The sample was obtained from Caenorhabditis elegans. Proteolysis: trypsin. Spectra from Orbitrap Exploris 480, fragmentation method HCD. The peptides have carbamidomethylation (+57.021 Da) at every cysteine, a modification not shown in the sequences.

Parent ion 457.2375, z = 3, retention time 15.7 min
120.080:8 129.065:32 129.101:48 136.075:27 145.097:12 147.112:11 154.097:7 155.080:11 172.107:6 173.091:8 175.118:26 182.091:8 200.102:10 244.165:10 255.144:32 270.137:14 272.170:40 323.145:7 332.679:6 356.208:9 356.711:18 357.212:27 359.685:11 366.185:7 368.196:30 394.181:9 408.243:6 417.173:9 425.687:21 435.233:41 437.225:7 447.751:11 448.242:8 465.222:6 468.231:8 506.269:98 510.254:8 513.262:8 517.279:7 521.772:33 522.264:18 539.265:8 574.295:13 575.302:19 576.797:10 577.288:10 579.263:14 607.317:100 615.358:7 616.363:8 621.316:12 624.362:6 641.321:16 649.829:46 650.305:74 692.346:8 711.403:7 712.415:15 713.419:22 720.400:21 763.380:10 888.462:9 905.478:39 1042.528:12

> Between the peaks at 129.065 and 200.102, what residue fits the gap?
Measured gap 71.037 versus residue mass 71.037: a match to alanine (A).

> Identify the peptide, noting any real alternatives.
AGAQHGQITAYPR 99%

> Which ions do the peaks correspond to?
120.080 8 n/a
129.065 32 b2
129.101 48 n/a
136.075 27 immonium Y
145.097 12 int TA-CO
147.112 11 n/a
154.097 7 n/a
155.080 11 int TA-H2O
172.107 6 a3
173.091 8 int TA
175.118 26 y1
182.091 8 b3-H2O
200.102 10 b3
244.165 10 n/a
255.144 32 y2-NH3
270.137 14 n/a
272.170 40 y2
323.145 7 int QHG
332.679 6 n/a
356.208 9 n/a
356.711 18 n/a
357.212 27 n/a
359.685 11 n/a
366.185 7 n/a
368.196 30 n/a
394.181 9 int GAQH
408.243 6 n/a
417.173 9 n/a
425.687 21 n/a
435.233 41 y3
437.225 7 a5
447.751 11 n/a
448.242 8 n/a
465.222 6 b5
468.231 8 b10++
506.269 98 y4
510.254 8 n/a
513.262 8 y9-NH3++
517.279 7 n/a
521.772 33 y9++
522.264 18 n/a
539.265 8 n/a
574.295 13 n/a
575.302 19 n/a
576.797 10 y10-H2O++
577.288 10 y10-NH3++
579.263 14 n/a
607.317 100 y5
615.358 7 n/a
616.363 8 n/a
621.316 12 y11++
624.362 6 n/a
641.321 16 y12-NH3++
649.829 46 y12++
650.305 74 n/a
692.346 8 n/a
711.403 7 n/a
712.415 15 n/a
713.419 22 n/a
720.400 21 y6
763.380 10 b8
888.462 9 n/a
905.478 39 y8
1042.528 12 y9

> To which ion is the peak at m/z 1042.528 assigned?
It is y9 at m/z 1042.528: the last 9 residues (HGQITAYPR), charge 1+.